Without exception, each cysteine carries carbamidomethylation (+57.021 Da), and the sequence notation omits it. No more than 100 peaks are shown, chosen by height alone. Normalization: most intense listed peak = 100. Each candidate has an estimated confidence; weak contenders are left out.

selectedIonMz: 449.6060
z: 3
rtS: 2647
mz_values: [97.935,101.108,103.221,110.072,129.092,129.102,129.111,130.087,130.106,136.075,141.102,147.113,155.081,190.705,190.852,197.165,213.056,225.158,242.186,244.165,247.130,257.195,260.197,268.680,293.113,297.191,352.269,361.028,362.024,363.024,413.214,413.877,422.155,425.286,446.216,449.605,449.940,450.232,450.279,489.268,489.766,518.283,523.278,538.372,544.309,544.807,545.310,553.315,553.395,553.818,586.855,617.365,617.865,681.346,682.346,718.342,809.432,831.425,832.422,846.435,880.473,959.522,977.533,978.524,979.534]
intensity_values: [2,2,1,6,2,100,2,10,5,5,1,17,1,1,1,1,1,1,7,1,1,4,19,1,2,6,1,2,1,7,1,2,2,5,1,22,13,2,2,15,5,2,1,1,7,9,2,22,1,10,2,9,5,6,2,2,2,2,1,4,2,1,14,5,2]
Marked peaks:
101.108: Imm-K
129.102: y1-H2O
130.087: y1-NH3
130.106: y1-H2O M+1
136.075: Imm-Y
147.113: y1
225.158: b2-NH3
242.186: b2
257.195: internal-KK
260.197: y2
293.113: internal-YE
297.191: internal-KPA
352.269: b3-H2O
422.155: internal-YEE
425.286: internal-KKPA
449.605: precursor^3
449.940: precursor^3 M+1
489.268: y8^2
489.766: y8^2 M+1
518.283: y4
538.372: b5
544.309: b9^2
544.807: y9-NH3^2
545.310: y9-NH3^2 M+1
553.315: y9^2
553.818: y9^2 M+1
617.365: y10^2
617.865: y10^2 M+1
681.346: y5
682.346: y5 M+1
718.342: internal-PAKYEE
809.432: y6
880.473: y7
959.522: y8-H2O
977.533: y8
Interpretation: LKKPAKYEEIK
Match probability: 99%
Modified residues: none
Chemical formula: C63H107N15O17
Explained intensity: 85%
From protein: Glyceraldehyde-3-phosphate dehydrogenase (NEMVEDRAFT_v1g243086, A7S5Y2)
Position in protein: 247-257
Precursor neutral mass: 1345.796 Da
Order not shown by the fragments: none

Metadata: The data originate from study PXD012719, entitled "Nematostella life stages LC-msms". The sample analysed here came from Nematostella vectensis. The peptides come from proteins digested with trypsin. The spectra come from Q Exactive, and fragmentation was by HCD.